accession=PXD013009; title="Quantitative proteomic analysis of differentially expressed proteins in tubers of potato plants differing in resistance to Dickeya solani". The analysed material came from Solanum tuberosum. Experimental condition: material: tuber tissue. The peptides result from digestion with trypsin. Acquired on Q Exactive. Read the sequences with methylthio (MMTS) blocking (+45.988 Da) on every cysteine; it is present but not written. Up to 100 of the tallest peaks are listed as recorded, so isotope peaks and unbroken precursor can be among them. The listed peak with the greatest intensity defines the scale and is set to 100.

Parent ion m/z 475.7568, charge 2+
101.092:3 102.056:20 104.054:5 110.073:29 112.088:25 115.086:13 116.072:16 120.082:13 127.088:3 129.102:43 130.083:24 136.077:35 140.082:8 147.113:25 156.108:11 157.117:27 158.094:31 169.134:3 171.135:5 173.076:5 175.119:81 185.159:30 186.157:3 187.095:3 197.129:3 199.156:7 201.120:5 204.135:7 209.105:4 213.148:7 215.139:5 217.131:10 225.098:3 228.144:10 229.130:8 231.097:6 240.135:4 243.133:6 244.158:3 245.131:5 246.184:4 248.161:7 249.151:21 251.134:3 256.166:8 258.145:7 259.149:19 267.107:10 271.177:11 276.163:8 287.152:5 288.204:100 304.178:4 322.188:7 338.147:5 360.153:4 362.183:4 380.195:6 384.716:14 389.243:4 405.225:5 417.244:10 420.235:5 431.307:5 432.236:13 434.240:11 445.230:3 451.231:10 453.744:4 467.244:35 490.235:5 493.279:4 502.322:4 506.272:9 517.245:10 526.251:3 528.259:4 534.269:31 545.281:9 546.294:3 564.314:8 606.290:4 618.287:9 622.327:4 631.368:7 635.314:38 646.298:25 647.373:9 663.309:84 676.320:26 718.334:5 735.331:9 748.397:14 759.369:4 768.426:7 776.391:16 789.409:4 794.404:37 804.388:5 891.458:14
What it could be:
  RFTEELR (99%)
Modified residues: none; Formula: C41H67N13O13; Monoisotopic mass: 949.4981 Da; Mass error: +1.0 ppm; Intensity explained: 45%; Backbone bonds with an ion: 6 of 6; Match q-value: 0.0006
Fragment annotation:
175.119  y1
288.204  y2
417.244  y3
546.294  y4
794.404  y6
304.178  b2
405.225  b3
534.269  b4
663.309  b5
776.391  b6
158.094  y1-NH3
271.177  y2-NH3
287.152  b2-NH3
517.245  b4-NH3
759.369  b6-NH3
506.272  a4
635.314  a5
748.397  a6
467.244  parent-NH3 2+
102.056  Imm-E
112.088  Imm-R-NH3
120.082  Imm-F